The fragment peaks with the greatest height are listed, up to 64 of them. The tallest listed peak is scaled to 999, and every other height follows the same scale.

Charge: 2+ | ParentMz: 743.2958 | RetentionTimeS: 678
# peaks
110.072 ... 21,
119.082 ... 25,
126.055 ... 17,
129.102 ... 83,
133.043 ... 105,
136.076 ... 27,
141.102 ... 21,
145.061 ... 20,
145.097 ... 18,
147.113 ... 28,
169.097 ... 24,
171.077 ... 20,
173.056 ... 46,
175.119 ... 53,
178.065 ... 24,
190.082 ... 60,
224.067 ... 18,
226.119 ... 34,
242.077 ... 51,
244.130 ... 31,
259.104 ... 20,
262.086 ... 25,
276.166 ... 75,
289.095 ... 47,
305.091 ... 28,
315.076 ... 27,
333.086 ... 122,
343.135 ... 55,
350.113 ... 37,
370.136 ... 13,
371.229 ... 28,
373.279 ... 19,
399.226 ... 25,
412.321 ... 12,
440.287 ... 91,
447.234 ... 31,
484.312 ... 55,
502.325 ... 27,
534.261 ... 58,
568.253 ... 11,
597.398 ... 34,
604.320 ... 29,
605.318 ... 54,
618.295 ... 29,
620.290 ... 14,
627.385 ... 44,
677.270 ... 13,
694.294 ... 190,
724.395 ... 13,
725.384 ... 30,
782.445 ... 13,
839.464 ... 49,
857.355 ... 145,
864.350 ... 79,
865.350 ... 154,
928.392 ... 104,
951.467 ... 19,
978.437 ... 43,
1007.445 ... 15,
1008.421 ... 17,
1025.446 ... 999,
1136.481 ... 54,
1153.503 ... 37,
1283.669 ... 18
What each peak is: [(133.043, "immonium C(cam)"), (136.076, "immonium Y"), (141.102, "int PA-CO"), (145.061, "a2+"), (169.097, "int PA"), (173.056, "b2+"), (175.119, "y1+"), (226.119, "int QP"), (289.095, "int C[+57.0215]Q"), (305.091, "a3+"), (315.076, "b3-H2O+"), (333.086, "b3+"), (447.234, "y5+"), (534.261, "y6+"), (568.253, "y11-H2O++"), (677.270, "y7-NH3+"), (694.294, "y7+"), (857.355, "y8+"), (928.392, "y9+"), (1007.445, "y10-H2O+"), (1008.421, "y10-NH3+"), (1025.446, "y10+"), (1136.481, "y11-NH3+"), (1153.503, "y11+")]
Peptide: DGC[+57.0215]QPAYC[+57.0215]SGGTGR (confident, 99%)
Monoisotopic mass: 1484.5773 Da
Intensity explained: 60%
Cleavages seen: 9 of 13
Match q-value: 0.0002
Protein's organism: Apis mellifera
Residues whose order the peaks leave open: D1-G2, G10-G13

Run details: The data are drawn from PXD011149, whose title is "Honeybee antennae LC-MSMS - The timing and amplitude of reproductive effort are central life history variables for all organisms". The sample was prepared from Apis mellifera. Protease used: trypsin. Mass spectrometer: Q Exactive.